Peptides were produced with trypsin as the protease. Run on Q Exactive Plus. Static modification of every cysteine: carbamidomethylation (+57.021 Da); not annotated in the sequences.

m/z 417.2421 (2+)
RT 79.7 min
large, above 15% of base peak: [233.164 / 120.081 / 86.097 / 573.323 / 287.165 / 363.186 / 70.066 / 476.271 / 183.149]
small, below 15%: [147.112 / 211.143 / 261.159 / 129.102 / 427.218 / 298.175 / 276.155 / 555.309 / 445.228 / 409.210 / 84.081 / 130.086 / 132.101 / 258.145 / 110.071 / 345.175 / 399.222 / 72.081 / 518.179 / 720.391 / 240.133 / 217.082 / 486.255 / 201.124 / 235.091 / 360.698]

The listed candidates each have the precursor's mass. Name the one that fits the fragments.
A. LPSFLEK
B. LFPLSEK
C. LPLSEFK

Option B.

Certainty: high
What each peak is:
147.112  y1
276.155  y2
363.186  y3
476.271  y4
573.323  y5
287.165  y5++
720.391  y6
360.698  y6++
261.159  b2
129.102  y1-H2O
130.086  y1-NH3
258.145  y2-H2O
345.175  y3-H2O
555.309  y5-H2O
233.164  a2
183.149  PL-CO internal
201.124  LS internal
211.143  PL internal
217.082  SE internal
298.175  PLS internal
427.218  PLSE internal
70.066  imm P
84.081  imm K-NH3
86.097  imm L/I
120.081  imm F